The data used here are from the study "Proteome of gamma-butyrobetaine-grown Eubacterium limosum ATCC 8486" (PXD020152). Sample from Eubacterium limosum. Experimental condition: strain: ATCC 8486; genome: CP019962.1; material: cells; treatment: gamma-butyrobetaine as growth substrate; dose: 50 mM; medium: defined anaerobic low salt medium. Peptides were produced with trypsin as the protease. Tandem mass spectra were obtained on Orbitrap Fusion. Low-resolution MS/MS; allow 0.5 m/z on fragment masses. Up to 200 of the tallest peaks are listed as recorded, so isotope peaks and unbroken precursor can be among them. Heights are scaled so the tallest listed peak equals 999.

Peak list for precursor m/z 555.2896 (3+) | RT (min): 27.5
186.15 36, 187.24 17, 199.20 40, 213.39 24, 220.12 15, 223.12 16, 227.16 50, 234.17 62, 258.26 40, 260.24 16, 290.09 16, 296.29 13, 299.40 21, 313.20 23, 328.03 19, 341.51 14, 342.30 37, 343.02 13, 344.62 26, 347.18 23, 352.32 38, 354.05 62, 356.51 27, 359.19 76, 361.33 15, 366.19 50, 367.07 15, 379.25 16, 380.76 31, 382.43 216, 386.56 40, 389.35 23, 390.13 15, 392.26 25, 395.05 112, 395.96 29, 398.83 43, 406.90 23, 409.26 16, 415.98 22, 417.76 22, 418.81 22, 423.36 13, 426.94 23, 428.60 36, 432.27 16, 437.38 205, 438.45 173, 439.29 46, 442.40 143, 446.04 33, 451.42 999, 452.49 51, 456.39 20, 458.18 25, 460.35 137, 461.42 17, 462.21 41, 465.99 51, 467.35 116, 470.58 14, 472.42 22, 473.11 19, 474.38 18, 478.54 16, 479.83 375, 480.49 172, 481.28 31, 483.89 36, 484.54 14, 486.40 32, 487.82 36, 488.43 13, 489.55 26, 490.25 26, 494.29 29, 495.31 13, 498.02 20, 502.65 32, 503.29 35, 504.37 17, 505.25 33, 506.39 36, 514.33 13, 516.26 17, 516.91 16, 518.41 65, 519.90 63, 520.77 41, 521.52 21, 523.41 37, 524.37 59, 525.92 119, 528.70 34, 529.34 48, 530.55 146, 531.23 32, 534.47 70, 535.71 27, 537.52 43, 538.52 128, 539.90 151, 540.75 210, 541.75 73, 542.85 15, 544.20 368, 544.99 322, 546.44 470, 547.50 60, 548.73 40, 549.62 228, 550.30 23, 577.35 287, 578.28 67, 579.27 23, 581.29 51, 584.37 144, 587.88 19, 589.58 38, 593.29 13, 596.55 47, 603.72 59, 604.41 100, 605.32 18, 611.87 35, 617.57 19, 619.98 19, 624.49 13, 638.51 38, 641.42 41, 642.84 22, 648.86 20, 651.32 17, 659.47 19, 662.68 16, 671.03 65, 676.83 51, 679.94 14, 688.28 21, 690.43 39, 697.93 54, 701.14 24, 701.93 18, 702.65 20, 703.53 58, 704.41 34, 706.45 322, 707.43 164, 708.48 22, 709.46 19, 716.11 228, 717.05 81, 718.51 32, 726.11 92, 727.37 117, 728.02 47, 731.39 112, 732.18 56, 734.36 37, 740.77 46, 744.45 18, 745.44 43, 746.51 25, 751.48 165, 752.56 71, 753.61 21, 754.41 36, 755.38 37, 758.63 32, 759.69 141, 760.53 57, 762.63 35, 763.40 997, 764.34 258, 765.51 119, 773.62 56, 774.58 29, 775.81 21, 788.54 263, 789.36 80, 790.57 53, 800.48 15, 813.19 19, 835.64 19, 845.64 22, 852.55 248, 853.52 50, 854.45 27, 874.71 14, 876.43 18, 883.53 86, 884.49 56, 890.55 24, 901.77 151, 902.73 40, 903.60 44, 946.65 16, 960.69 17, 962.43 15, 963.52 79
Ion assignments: 382.43 -> y7++; 395.05 -> b8++; 442.40 -> b4; 451.42 -> b9++; 467.35 -> y9++; 479.83 -> b10++; 540.75 -> y10++; 544.20 -> b11++; 549.62 -> prec-H2O+++; 577.35 -> y5; 578.28 -> y5 iso1; 584.37 -> b6; 706.45 -> y6; 707.43 -> y6 iso1; 716.11 -> b14++; 731.39 -> b7; 759.69 -> b15++ or y15-H2O++; 763.40 -> y7; 764.34 -> y7 iso1; 788.54 -> b8; 789.36 -> b8 iso1
Sequences that fit: {"KLAEAAFGIGEN[Deamidated]DISK": "confident"}
Formula: C73H118N18O26
Calculated mass: 1662.8465 Da
Precursor mass error: +0.3 ppm
Matched intensity: 42%
Bond coverage: 8 of 15
Neutral mass: 1662.847 Da
Order not shown by the fragments: K1-E4, N12-I14, S15-K16